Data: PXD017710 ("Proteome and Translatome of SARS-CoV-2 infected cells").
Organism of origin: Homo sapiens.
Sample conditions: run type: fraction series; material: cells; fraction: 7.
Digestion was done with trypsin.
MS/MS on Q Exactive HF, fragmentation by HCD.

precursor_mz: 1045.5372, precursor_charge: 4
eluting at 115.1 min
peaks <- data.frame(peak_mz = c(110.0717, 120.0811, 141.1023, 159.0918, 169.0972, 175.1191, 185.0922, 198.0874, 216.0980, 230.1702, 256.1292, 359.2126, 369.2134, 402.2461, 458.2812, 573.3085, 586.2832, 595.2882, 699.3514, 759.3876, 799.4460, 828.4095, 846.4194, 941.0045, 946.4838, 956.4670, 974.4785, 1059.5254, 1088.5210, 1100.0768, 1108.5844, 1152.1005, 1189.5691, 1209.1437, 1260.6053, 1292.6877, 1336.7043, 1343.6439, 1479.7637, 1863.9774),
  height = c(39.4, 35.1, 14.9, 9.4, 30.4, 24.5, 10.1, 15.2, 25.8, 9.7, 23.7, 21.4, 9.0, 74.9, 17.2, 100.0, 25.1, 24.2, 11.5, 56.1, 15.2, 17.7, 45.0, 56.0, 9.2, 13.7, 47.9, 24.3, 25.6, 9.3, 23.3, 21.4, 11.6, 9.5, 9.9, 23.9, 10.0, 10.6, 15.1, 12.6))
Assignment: (tmt)-EVDWSQNTATFSPAISPTHPGEGLVLRPLC(cam)TADLNR (0.90)
Modifications: a TMT 6/10/11-plex tag on the N-terminus and carbamidomethylation on C30
Formula: C180[13C]4H289N50[15N]O58S
Mass error: +3.3 ppm
Matched intensity: 90%
Cleavages seen: 17 of 35
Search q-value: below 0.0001
Protein's organism: Homo sapiens
Interpreted peaks: 573.3085 b3; 402.2461 y3; 759.3876 b4; 941.0045 y17²⁺; 974.4785 b6; 846.4194 b5; 110.0717 imm(H); 120.0811 imm(F); 169.0972 int(PA); 216.0980 int(SQ); 1088.5210 b7; 175.1191 y1; 1059.5254 y9; 1292.6877 y24²⁺; 256.1292 int(SPA); 1108.5844 y20²⁺; 359.2126 b1; 1152.1005 y21²⁺; 828.4095 b5-H2O; 458.2812 b2; 198.0874 int(SQ-H2O); 799.4460 y14²⁺; 141.1023 int(PA-CO); 956.4670 b6-H2O; 1863.9774 y17-NH3; 1189.5691 b8; 1343.6439 b10-H2O; 185.0922 int(SP); 1260.6053 b9; 230.1702 intact tag; 159.0918 imm(W); 1100.0768 y20-NH3²⁺; 946.4838 a6; 369.2134 int(SPAI)